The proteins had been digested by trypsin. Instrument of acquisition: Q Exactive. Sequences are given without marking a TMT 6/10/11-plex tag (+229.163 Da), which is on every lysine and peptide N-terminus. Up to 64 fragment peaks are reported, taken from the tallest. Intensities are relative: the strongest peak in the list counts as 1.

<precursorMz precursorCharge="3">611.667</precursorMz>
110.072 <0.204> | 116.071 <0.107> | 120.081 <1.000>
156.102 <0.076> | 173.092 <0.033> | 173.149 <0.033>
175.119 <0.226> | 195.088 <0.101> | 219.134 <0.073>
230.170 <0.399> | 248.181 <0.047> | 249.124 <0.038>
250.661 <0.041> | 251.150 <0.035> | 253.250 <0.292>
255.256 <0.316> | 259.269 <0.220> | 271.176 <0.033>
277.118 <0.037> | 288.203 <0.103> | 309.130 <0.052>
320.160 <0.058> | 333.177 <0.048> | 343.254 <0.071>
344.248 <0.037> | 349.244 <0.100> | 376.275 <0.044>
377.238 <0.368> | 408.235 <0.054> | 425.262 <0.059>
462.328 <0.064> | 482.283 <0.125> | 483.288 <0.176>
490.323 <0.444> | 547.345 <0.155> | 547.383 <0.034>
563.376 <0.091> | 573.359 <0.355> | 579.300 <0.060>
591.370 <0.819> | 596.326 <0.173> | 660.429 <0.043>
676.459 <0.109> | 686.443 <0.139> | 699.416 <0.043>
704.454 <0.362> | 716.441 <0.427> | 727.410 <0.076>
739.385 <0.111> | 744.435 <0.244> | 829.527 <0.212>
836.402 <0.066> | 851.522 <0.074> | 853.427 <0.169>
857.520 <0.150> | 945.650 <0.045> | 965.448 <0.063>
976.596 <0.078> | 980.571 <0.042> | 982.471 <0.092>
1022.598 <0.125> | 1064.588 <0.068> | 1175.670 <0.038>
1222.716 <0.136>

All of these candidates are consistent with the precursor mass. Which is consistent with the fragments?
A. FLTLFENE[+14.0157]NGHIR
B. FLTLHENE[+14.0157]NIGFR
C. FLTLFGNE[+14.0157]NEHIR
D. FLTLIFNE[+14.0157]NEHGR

Select A (FLTLFENE[+14.0157]NGHIR). Matched fragment ions of the b and y series: 14 for A, 5 for B, 10 for C and 5 for D.

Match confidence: 0.90
Fragment assignments: 110.072 imm(H) | 120.081 imm(F) | 175.119 y1 | 195.088 GH internal | 230.170 whole tag | 249.124 FE-CO internal | 251.150 HI internal | 271.176 y2-NH3 | 277.118 FE internal | 288.203 y2 | 309.130 NGH internal | 349.244 a1 | 377.238 b1 | 408.235 y3-NH3 | 425.262 y3 | 462.328 a2 | 482.283 y4 | 490.323 b2 | 563.376 a3 | 573.359 b3-H2O | 579.300 y5-NH3 | 591.370 b3 | 596.326 y5 | 676.459 a4 | 686.443 b4-H2O | 704.454 b4 | 739.385 y6 | 836.402 y7-NH3 | 851.522 b5 | 853.427 y7 | 965.448 y8-NH3 | 980.571 b6 | 982.471 y8